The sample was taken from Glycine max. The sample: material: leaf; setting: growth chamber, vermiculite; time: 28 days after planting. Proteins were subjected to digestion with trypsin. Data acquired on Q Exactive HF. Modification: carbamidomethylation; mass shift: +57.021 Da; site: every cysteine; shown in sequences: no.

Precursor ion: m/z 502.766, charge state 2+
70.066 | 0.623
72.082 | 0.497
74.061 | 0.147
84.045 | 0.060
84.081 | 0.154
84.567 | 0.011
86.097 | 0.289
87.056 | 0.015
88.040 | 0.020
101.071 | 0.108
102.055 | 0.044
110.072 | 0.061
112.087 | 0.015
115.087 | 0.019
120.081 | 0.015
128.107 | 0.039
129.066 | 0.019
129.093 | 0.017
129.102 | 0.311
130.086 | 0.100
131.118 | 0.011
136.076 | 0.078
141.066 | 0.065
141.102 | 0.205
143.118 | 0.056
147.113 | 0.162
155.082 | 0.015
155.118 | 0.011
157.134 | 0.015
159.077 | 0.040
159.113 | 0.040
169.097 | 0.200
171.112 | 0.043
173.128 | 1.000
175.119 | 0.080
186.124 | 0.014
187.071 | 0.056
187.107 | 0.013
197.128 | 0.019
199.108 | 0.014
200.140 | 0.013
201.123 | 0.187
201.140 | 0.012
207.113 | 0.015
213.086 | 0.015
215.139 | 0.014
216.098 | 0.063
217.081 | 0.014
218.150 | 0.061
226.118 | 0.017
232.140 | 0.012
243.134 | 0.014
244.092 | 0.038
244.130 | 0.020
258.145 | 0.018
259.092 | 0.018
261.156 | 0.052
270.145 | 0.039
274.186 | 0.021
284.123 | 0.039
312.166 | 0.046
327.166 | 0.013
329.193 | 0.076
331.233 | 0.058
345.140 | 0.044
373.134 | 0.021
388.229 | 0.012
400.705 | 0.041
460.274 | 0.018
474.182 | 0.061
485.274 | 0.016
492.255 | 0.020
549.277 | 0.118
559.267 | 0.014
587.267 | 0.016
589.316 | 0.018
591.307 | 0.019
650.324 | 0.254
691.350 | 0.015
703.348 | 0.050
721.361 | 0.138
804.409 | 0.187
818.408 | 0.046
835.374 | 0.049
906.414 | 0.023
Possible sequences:
1) TVTNEELAK (very high)
Matched intensity: 53%; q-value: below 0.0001; Source protein: Small ribosomal subunit protein cS22 (LOC100811197, A0A0R0ISB0); Precursor neutral mass: 1003.517 Da
Interpreted peaks: 72.082: imm. V, 74.061: a1, 84.045: imm. E-H2O, 84.081: imm. K-NH3, 86.097: imm. L/I, 87.056: imm. N, 102.055: imm. E, 129.102: y1-H2O, 130.086: y1-NH3, 147.113: y1, 173.128: a2, 200.140: y2-H2O, 201.123: b2, 215.139: internal EL-CO, 216.098: internal TN, 218.150: y2, 243.134: internal EL, 244.092: internal NE, 259.092: internal EE, 331.233: y3, 345.140: internal TNE, 373.134: internal NEE, 460.274: y4, 474.182: internal TNEE, 589.316: y5, 804.409: y7
Apparently also in the isolation window: ADPATGYPGR (2+), giving 175.119: y1, 187.071: b2, 232.140: y2, 284.123: b3, 329.193: y3, 492.255: y4, 549.277: y5, 650.324: y6, 721.361: y7, 818.408: y8